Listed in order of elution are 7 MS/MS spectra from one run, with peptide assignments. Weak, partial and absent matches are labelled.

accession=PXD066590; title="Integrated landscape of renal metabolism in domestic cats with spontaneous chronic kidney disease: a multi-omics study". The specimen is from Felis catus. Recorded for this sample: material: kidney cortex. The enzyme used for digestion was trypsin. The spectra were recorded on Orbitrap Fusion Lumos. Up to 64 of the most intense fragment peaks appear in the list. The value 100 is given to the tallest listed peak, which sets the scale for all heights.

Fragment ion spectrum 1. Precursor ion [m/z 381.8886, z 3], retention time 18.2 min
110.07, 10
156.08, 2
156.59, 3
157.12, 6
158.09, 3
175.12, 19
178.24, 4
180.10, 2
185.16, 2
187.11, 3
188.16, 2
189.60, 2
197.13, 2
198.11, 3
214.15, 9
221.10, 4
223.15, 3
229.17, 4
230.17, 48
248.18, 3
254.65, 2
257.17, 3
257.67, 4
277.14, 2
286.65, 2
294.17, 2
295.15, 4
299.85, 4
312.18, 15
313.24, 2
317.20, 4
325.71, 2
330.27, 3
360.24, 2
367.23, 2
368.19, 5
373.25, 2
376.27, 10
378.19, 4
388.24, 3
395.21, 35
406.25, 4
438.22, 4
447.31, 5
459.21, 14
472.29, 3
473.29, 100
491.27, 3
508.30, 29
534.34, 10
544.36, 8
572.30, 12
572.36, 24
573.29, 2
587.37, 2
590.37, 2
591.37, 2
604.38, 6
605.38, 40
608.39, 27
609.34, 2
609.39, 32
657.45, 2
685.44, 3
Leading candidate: K[TMT6plex]DVLM[Oxidation]HR
Conf.: medium, 65%
Runners-up: something unlisted (very low, 35%)
Matched peaks: Imm-H (110.07), y2^2+ (156.59), y1-NH3 (158.09), y1 (175.12), tag ion (230.17), y4-CH4SO^2+ (254.65), y4^2+ (286.65), y2-H2O (294.17), y2-NH3 (295.15), y2 (312.18), a1 (330.27), y3-CH4SO (395.21), y3 (459.21), b2 (473.29), y4-CH4SO (508.30), a3 (544.36), y4 (572.30), b3 (572.36), a4 (657.45), b4 (685.44)

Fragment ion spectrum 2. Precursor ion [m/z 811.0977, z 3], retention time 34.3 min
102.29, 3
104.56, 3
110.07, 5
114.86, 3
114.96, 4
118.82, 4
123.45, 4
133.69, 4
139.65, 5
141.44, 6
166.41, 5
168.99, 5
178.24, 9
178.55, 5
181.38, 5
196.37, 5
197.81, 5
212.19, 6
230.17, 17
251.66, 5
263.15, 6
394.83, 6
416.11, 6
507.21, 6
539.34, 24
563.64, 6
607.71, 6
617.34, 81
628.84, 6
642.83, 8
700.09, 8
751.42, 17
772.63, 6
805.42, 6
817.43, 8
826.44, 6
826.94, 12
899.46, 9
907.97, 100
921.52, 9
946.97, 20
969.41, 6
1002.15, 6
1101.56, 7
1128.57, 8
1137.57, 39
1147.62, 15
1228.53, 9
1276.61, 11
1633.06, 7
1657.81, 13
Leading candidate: SGK[TMT6plex]DPNHYRPEGLPDK[TMT6plex]Y
Conf.: fairly high, 90%
Elemental formula: C103[13C]8H169N27[15N]2O32
Calculated mass: 2430.2698 Da
Bonds covered: 7 of 16
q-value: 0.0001
Matched peaks: Imm-H (110.07), tag ion (230.17), b3^2+ (251.66), y2 (539.34), b4 (617.34), b9^2+ (642.83), y4 (751.42), p-NH3^3+ (805.42), y13-NH3^2+ (899.46), y13^2+ (907.97), y6 (921.52), b15^2+ (946.97), b8 (1128.57), y8 (1147.62)

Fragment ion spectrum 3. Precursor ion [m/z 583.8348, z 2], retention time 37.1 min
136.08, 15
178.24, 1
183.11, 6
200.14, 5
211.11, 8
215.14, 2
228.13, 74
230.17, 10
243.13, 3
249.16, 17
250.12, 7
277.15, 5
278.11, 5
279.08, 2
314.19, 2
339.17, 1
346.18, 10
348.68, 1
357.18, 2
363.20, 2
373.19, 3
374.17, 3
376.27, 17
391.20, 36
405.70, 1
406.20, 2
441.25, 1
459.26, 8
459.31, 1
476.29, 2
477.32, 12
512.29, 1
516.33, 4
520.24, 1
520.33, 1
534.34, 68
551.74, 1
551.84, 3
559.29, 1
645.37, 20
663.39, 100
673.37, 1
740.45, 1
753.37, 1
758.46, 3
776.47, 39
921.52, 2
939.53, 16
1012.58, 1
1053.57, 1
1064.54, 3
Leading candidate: LNYIEGTK[TMT6plex]
Conf.: high, 99%
Elemental formula: C50[13C]4H88N11[15N]O16
Calculated mass: 1165.6546 Da
Bonds covered: 7 of 7
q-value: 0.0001
Matched peaks: Imm-Y (136.08), a2 (200.14), b2-NH3 (211.11), int IE-CO (215.14), b2 (228.13), tag ion (230.17), int IE (243.13), int YI-CO (249.16), int NY-CO (250.12), int YI (277.15), int NY (278.11), a3 (363.20), b3-H2O (373.19), b3-NH3 (374.17), y1 (376.27), b3 (391.20), int YIE (406.20), y2-H2O (459.31), y2 (477.32), y3-H2O (516.33), int NYIE (520.24), y3 (534.34), y4-H2O (645.37), y4 (663.39), y5-H2O (758.46), y5 (776.47), y6-H2O (921.52), y6 (939.53), y7 (1053.57)

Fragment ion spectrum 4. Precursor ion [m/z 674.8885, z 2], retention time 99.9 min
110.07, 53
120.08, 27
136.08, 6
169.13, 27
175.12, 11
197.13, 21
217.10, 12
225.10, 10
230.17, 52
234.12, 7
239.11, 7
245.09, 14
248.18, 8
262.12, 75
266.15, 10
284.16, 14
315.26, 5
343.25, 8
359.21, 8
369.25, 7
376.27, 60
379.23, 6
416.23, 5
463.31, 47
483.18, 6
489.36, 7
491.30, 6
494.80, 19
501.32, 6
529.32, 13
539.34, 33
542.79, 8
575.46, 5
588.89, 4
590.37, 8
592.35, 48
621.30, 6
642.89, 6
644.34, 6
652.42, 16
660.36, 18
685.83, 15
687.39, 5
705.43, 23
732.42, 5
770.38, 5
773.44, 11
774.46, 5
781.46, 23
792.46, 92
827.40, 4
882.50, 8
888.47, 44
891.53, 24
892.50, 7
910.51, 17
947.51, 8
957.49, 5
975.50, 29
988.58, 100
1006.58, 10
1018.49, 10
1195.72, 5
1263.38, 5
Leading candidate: FNVPVSLESK[TMT6plex]
Conf.: high, 99%
Elemental formula: C59[13C]4H102N13[15N]O18
Calculated mass: 1347.7601 Da
Bonds covered: 8 of 9
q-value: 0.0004
Matched peaks: Imm-F (120.08), int VP-CO (169.13), int VP (197.13), tag ion (230.17), a2 (234.12), b2-NH3 (245.09), b2 (262.12), int PVS-H2O (266.15), int PVS (284.16), y1 (376.27), y2 (463.31), y7^2+ (494.80), y3 (592.35), b6 (644.34), y4 (705.43), y5-H2O (774.46), y5 (792.46), y6 (891.53), y7 (988.58)

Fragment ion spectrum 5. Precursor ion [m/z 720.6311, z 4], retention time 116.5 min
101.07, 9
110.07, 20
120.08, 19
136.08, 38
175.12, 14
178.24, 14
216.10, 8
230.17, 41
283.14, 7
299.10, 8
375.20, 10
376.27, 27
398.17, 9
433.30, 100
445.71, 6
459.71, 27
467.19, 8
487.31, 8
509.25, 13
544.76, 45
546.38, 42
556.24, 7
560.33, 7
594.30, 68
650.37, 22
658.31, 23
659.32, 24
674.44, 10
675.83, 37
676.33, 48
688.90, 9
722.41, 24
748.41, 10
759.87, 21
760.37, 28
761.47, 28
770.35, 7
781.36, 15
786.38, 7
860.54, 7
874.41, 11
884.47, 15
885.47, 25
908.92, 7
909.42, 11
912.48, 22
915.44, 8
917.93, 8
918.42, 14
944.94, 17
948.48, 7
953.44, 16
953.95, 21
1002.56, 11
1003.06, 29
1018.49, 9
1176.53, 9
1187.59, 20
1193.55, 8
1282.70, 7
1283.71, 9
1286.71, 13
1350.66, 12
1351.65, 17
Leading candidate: [TMT6plex]-YESGDHVAVYPANDSALVSQLGK[TMT6plex] as its M+1 isotope
Conf.: high, 99%
Elemental formula: C122[13C]8H202N30[15N]2O41
Calculated mass: 2877.4914 Da
Bonds covered: 16 of 22
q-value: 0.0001
Matched peaks: Imm-Q (101.07), Imm-H (110.07), Imm-Y (136.08), int SQ (216.10), tag ion (230.17), int PAN (283.14), y1 (376.27), int PAND (398.17), y2 (433.30), b6^2+ (459.71), b7^2+ (509.25), b8^2+ (544.76), y3 (546.38), int PANDSA (556.24), b9^2+ (594.30), y4 (674.44), b10^2+ (675.83), b10^2+ iso1 (676.33), b12^2+ (759.87), b12^2+ iso1 (760.37), y5 (761.47), b5 (781.36), y6 (860.54), b14^2+ (874.41), b15-H2O^2+ (908.92), b15-H2O^2+ iso1 (909.42), b15^2+ (917.93), b6 (918.42), b16-NH3^2+ (944.94), b16^2+ (953.44), b16^2+ iso1 (953.95), b9 (1187.59), b10 (1350.66), b10 iso1 (1351.65)

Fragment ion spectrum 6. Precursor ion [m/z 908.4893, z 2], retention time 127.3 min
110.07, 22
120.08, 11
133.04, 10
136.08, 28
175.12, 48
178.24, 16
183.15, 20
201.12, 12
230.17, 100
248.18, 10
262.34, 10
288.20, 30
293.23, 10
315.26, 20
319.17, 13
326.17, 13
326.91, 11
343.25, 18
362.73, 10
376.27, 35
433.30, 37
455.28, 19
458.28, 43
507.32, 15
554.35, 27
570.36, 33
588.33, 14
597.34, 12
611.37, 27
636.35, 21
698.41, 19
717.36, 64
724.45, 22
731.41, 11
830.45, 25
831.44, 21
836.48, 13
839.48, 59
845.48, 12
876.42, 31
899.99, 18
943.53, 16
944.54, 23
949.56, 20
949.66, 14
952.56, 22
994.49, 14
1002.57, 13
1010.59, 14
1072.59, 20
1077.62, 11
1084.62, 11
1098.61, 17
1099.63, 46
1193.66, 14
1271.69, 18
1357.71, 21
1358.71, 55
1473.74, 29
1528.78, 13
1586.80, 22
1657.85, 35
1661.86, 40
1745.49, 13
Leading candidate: [TMT6plex]-LDSGDLLQQAQ[Deamidated]EIR
Conf.: very low, 35%
Runners-up: [TMT6plex]-LDSGDLLQ[Deamidated]QAQEIR (very low, 35%); [TMT6plex]-LDSGDLLQQ[Deamidated]AQEIR (very low, 25%)
The site of the modification is ambiguous.
Matched peaks for the leading candidate: y1 (175.12), tag ion (230.17), y2 (288.20), a1 (315.26), b1 (343.25), b2 (458.28), b5 (717.36), b6 (830.45), p-NH3^2+ (899.99), b7 (943.53), y9 (1099.63), y12 (1358.71), y13 (1473.74), b12 (1528.78)

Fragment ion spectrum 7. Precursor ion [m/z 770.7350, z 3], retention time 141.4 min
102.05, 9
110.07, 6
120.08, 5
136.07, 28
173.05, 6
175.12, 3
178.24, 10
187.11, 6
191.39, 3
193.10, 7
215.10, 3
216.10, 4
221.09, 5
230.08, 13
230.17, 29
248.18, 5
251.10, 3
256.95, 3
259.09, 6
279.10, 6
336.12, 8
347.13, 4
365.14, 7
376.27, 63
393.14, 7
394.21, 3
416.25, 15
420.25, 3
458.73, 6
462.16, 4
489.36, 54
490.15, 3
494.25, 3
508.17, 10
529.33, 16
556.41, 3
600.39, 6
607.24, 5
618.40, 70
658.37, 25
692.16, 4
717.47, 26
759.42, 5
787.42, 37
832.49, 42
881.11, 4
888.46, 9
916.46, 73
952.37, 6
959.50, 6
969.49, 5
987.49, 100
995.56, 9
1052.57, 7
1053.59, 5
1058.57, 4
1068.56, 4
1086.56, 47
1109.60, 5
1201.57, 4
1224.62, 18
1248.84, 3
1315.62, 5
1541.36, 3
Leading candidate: [TMT6plex]-WIEEEAVN[Deamidated]GGYDVEIK[TMT6plex]
Conf.: high, 99%
Elemental formula: C99[13C]8H162N20[15N]2O34
Calculated mass: 2309.1833 Da
Bonds covered: 15 of 15
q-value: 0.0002
Matched peaks: Imm-E (102.05), Imm-Y (136.07), int N[Deamidated]G (173.05), int VN[Deamidated]-CO (187.11), int GY-CO (193.10), int VN[Deamidated] (215.10), int GY (221.09), int N[Deamidated]GG (230.08), tag ion (230.17), int YD-CO (251.10), int EE (259.09), int YD (279.10), int GYD (336.12), y1 (376.27), int N[Deamidated]GGY (393.14), b1 (416.25), y2 (489.36), b2 (529.33), y3-H2O (600.39), y3 (618.40), b3 (658.37), y4 (717.47), a4 (759.42), b4 (787.42), y5 (832.49), a5 (888.46), b5 (916.46), a6 (959.50), b6-H2O (969.49), b6 (987.49), y6 (995.56), y7 (1052.57), a7 (1058.57), b7-H2O (1068.56), b7 (1086.56), y8 (1109.60), y9 (1224.62)